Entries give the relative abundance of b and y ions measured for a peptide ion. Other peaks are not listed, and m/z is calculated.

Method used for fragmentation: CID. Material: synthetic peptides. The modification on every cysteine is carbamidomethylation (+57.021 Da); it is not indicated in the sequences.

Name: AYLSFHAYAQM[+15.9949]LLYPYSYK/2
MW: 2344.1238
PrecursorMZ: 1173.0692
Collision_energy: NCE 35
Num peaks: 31
348.19 1 b_3
397.21 7 y_3
560.27 3 y_4
650.29 1 b_11++
657.32 100 y_5
719.35 15 b_6
763.38 3 b_13++
790.39 22 b_7
820.39 47 y_6
882.43 13 y_14++
933.47 12 y_7
953.45 17 b_8
955.96 5 y_15++
999.48 9 y_16++
1024.49 18 b_9
1046.56 8 y_8
1056.02 2 y_17++
1100.02 2 b_18++
1137.55 3 y_18++
1152.55 11 b_10
1193.59 5 y_9
1299.58 7 b_11
1321.65 9 y_10
1392.69 18 y_11
1412.67 11 b_12
1525.75 35 b_13
1555.75 22 y_12
1626.79 26 y_13
1688.81 64 b_14
1763.85 7 y_14
1948.93 3 b_16

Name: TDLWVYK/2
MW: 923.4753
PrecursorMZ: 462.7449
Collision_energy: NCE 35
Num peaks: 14
147.11 12 y_1
217.08 39 b_2
298.17 3 y_4++
310.18 12 y_2
330.17 17 b_3
354.71 4 y_5++
409.24 22 y_3
412.22 2 y_6++
516.25 5 b_4
595.32 45 y_4
615.31 18 b_5
708.41 100 y_5
778.38 17 b_6
823.43 9 y_6

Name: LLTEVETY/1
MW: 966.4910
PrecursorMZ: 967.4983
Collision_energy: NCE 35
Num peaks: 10
283.13 1 y_2
328.22 3 b_3
412.17 3 y_3
457.27 14 b_4
511.24 13 y_4
556.33 55 b_5
640.28 16 y_5
685.38 72 b_6
741.33 29 y_6
786.42 100 b_7

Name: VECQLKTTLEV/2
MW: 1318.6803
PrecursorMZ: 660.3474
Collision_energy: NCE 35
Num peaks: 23
229.12 26 b_2
247.13 8 y_2
360.21 3 y_3
389.15 10 b_3
430.22 7 b_7++
461.26 3 y_4
480.74 2 b_8++
517.21 10 b_4
537.29 16 b_9++
546.29 36 y_9++
562.31 8 y_5
601.81 100 b_10++
610.81 10 y_10++
630.29 38 b_5
690.40 18 y_6
758.39 11 b_6
803.49 8 y_7
859.43 3 b_7
931.55 3 y_8
960.48 11 b_8
1073.57 48 b_9
1091.58 7 y_9
1202.61 5 b_10

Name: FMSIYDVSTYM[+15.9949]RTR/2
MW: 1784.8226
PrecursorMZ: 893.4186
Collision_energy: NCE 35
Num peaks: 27
276.17 4 y_2
279.12 4 b_2
366.15 7 b_3
432.27 3 y_3
465.73 4 y_7++
479.23 10 b_4
515.26 100 y_8++
572.77 4 y_9++
579.30 2 y_4
642.30 9 b_5
654.31 5 y_10++
710.85 7 y_11++
742.37 4 y_5
754.36 11 y_12++
755.84 2 b_12++
757.32 21 b_6
806.36 5 b_13++
819.88 7 y_13++
843.41 15 y_6
856.39 7 b_7
930.45 5 y_7
1029.51 28 y_8
1044.47 2 b_9
1144.54 2 y_9
1307.60 2 y_10
1510.67 2 b_12
1611.72 5 b_13